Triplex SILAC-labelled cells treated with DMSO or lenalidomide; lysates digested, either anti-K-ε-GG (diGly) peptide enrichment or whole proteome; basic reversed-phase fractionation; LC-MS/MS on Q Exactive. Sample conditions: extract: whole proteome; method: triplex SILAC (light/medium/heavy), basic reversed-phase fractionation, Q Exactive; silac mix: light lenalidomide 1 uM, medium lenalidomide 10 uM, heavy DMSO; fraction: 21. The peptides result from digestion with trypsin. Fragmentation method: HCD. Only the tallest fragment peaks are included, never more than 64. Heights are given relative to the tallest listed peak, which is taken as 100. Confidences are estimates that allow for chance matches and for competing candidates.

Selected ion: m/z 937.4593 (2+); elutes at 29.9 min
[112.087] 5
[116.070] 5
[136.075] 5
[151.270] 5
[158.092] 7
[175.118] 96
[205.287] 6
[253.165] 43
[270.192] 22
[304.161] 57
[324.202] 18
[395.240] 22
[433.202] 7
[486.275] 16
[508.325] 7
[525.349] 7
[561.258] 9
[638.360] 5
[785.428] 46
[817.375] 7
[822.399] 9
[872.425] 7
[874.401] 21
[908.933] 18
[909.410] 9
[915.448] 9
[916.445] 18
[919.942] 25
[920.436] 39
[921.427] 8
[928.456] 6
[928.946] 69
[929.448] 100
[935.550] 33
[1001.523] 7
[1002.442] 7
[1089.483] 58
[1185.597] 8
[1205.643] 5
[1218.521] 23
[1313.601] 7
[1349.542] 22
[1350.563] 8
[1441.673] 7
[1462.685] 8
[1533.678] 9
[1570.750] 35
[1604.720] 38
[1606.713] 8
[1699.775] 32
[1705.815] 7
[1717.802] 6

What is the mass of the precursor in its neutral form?
M = (m/z − 1.00728) × 2 = 1872.904 Da.

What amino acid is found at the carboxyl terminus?
Arginine, R.

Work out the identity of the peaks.
- y1 +R, 175.12
- y2 +E, 304.16
- y3 +E, 433.20
- y4 +Q, 561.26
- y6 +QQ, 817.38
- y7 +G, 874.40
- y8 +Q, 1002.44
- y9 +S, 1089.48
- y10 +E, 1218.52
- y11 +M, 1349.54
- y13 +AL, 1533.68
- y14 +A, 1604.72
- b2 +LR, 270.19
- b5 +AAL, 525.35
- b7 +ME, 785.43
- b11, 1185.60
- b14 +QQE, 1570.75
- b15 +E, 1699.78
- y1-NH3, 158.09
- b2-NH3, 253.17
- b3-NH3, 324.20
- b4-NH3, 395.24
- b5-NH3, 508.33
- prec-H2O++, 928.46
- prec-NH3++, 928.95
- imm(R-NH3), 112.09
- prec-NH3++ isotope, 929.45

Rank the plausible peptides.
LRAALMESQGQQQEER 99%

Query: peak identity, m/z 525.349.
That's b5 at m/z 525.349, in other words the first 5 residues (LRAAL), charge 1+.

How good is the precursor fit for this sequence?
The mass error is -3.8 ppm, as the calculated m/z is 937.4629.

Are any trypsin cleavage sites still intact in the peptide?
Yes, 1; the enzyme did not cut after R2.

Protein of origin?
Nuclear mitotic apparatus protein 1 (NUMA1, Q14980), residues 984 to 999.